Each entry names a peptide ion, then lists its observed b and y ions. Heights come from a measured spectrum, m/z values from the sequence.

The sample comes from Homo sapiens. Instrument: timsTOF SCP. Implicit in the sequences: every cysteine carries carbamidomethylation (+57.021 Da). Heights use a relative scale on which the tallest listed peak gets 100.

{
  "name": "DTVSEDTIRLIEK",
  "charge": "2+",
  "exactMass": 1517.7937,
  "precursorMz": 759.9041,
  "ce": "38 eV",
  "ions": [[217.082, 99, "b2"], [276.155, 41, "y2"], [403.182, 100, "b4"], [502.324, 49, "y4"], [532.225, 41, "b5"], [771.509, 52, "y6"], [872.556, 50, "y7"], [987.583, 71, "y8"], [1203.658, 28, "y10"]]
}

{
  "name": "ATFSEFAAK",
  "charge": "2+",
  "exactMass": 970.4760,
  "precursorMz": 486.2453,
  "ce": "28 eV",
  "ions": [[218.150, 55, "y2"], [289.187, 44, "y3"], [320.160, 18, "b3"], [407.193, 13, "b4"], [436.255, 69, "y4"], [565.298, 56, "y5"], [652.330, 100, "y6"], [683.304, 46, "b6"], [799.398, 56, "y7"], [900.446, 14, "y8"]]
}

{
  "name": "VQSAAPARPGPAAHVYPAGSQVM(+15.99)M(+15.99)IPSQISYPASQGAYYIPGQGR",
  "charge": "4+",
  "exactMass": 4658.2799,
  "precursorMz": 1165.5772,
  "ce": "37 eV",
  "ions": [[417.220, 100, "y4"], [514.273, 85, "y5"], [627.357, 66, "y6"], [732.865, 72, "y14++"], [790.421, 41, "y7"]]
}

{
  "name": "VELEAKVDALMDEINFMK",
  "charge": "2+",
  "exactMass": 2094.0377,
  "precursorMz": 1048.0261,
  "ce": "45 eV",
  "ions": [[342.202, 25, "b3"], [471.245, 100, "b4"], [539.265, 78, "y4"], [542.282, 31, "b5"], [670.377, 29, "b6"], [769.445, 30, "b7"], [781.391, 55, "y6"], [884.472, 35, "b8"], [955.509, 38, "b9"], [1140.543, 26, "y9"], [1326.607, 6, "y11"]]
}

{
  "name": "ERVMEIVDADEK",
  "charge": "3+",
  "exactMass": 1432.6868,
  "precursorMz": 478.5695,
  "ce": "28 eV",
  "ions": [[276.155, 26, "y2"], [286.151, 31, "b2"], [323.155, 24, "b5++"], [385.219, 15, "b3"], [391.182, 32, "y3"], [462.219, 29, "y4"], [516.260, 37, "b4"], [577.246, 72, "y5"], [579.777, 13, "b10++"], [644.298, 14, "b11++"], [645.302, 100, "b5"], [676.315, 47, "y6"], [758.387, 31, "b6"], [789.399, 10, "y7"], [857.455, 11, "b7"], [918.441, 16, "y8"]]
}

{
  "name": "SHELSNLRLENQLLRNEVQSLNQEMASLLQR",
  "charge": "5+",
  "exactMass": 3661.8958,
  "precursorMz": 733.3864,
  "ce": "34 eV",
  "ions": [[303.178, 64, "y2"], [409.731, 53, "y7++"], [416.262, 54, "y3"], [467.225, 38, "b4"], [529.346, 52, "y4"], [538.282, 88, "y9++"], [554.257, 22, "b5"], [616.378, 63, "y5"], [687.415, 51, "y6"], [711.360, 16, "b12++"], [759.391, 100, "y13++"], [818.455, 42, "y7"], [873.446, 70, "y15++"], [947.498, 79, "y8"], [1075.556, 25, "y9"], [1189.599, 28, "y10"], [1237.659, 62, "b21++"]]
}

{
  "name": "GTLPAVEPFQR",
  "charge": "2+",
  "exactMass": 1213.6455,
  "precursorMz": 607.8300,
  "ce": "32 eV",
  "ions": [[272.160, 33, "b3"], [369.213, 24, "b4"], [440.250, 40, "b5"], [539.319, 22, "b6"], [547.299, 47, "y4"], [668.361, 22, "b7"], [676.341, 67, "y5"], [775.410, 74, "y6"], [846.447, 64, "y7"], [943.500, 100, "y8"]]
}

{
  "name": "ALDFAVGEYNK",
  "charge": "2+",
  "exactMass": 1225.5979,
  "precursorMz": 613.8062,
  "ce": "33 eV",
  "ions": [[300.155, 28, "b3"], [424.219, 56, "y3"], [447.224, 76, "b4"], [518.261, 72, "b5"], [553.262, 77, "y4"], [610.283, 58, "y5"], [709.352, 100, "y6"], [780.389, 75, "y7"], [927.457, 37, "y8"], [1042.484, 47, "y9"]]
}